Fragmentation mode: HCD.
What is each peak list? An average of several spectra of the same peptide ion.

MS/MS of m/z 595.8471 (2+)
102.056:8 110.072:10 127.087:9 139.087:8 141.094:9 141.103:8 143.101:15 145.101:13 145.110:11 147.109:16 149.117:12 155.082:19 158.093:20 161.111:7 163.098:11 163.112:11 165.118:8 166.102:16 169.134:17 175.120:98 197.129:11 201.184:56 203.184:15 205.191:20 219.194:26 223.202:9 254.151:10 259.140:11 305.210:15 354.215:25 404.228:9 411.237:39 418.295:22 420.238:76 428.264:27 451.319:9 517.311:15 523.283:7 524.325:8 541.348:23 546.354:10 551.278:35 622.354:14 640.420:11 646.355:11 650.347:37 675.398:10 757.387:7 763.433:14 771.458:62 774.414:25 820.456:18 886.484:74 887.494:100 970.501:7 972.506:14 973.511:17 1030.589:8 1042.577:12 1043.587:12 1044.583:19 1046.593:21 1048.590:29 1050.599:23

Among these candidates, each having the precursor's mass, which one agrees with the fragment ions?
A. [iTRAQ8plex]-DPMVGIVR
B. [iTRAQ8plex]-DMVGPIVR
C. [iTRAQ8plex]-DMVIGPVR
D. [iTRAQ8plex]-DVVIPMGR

Option C: [iTRAQ8plex]-DMVIGPVR. Number of matched b and y ions: 4 for A, 7 for B, 10 for C and 3 for D.

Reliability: 99%
Fragment ions: 175.12 (y1), 420.24 (b1), 771.46 (y7), 411.24 (y4-NH3), 650.35 (b3), 551.28 (b2), 428.26 (y4), 354.22 (y3-NH3), 541.35 (y5), 158.09 (y1-NH3), 820.46 (b5), 305.21 (tag ion), 763.43 (b4), 622.35 (a3), 640.42 (y6), 254.15 (int. GPV), 524.33 (y5-NH3), 523.28 (a2)